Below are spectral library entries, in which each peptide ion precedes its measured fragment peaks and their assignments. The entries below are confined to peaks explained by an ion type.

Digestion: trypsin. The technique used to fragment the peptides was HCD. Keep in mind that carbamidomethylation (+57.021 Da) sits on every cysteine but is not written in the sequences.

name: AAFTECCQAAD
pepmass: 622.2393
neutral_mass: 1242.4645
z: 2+
[200.104]=6 internal QA
[205.082]=100 y2
[221.129]=6 internal FT-CO
[231.098]=9 internal TE
[231.113]=8 internal FT-H2O
[249.123]=8 internal FT
[272.070]=9 internal EC-H2O
[276.119]=14 y3
[289.096]=32 internal CQ
[290.081]=8 internal EC
[290.150]=20 b3
[321.068]=15 internal CC
[360.132]=14 internal CQA
[360.158]=6 internal FTE-H2O
[373.188]=10 b4-H2O
[378.165]=8 internal FTE
[391.130]=8 internal TEC
[391.197]=22 b4
[404.178]=6 y4
[449.127]=29 internal CCQ
[449.203]=5 internal AFTE
[502.229]=24 b5-H2O
[520.162]=10 internal CCQA
[520.242]=20 b5
[564.206]=17 y5
[578.171]=7 internal ECCQ
[662.256]=11 b6-H2O
[680.274]=20 b6
[724.239]=21 y6
[822.295]=8 b7-H2O
[840.301]=11 b7
[950.347]=6 b8-H2O
[954.329]=7 y8
[968.359]=48 b8
[1011.400]=6 a9
[1021.387]=13 b9-H2O
[1039.398]=81 b9
[1110.436]=10 b10
//
How sure: 99%

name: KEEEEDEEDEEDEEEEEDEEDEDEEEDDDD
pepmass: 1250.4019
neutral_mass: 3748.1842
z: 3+
[217.081]=28 internal ED-CO
[227.066]=33 internal ED-H2O
[231.060]=53 y2-H2O
[241.081]=77 internal EE-H2O
[245.076]=100 internal ED
[249.071]=66 y2
[259.092]=65 internal EE
[346.087]=28 y3-H2O
[356.108]=71 internal EED-H2O
[370.124]=19 internal EEE-H2O
[374.118]=62 internal EED
[388.134]=20 internal EEE
[479.124]=31 y4
[489.145]=25 internal DEED
[503.161]=32 internal EEED
[608.166]=34 y5
[645.271]=28 b5
[737.209]=30 y6
[760.297]=35 b6
[818.285]=32 b13 2+
[882.805]=37 b14 2+
[889.339]=41 b7
[947.327]=39 b15 2+
[981.278]=25 y8
[1011.848]=35 b16 2+
[1018.381]=62 b8
[1076.369]=36 b17 2+
[1133.408]=53 b9
[1133.881]=18 b18 2+
[1134.390]=39 b18 2+ 13C
[1198.404]=20 b19 2+
[1225.347]=29 y10
[1262.450]=51 b10
[1262.925]=27 b20 2+
[1263.433]=57 b20 2+ 13C
[1354.389]=24 y11
[1384.960]=19 b22 2+
[1391.492]=45 b11
[1506.521]=22 b12
[1506.994]=19 b24 2+
[1507.496]=45 b24 2+ 13C
[1571.515]=23 b25 2+
[1598.457]=28 y13
[1636.035]=19 b26 2+
[1727.501]=22 y14
[1856.542]=21 y15
[1985.586]=18 y16
//
How sure: 99%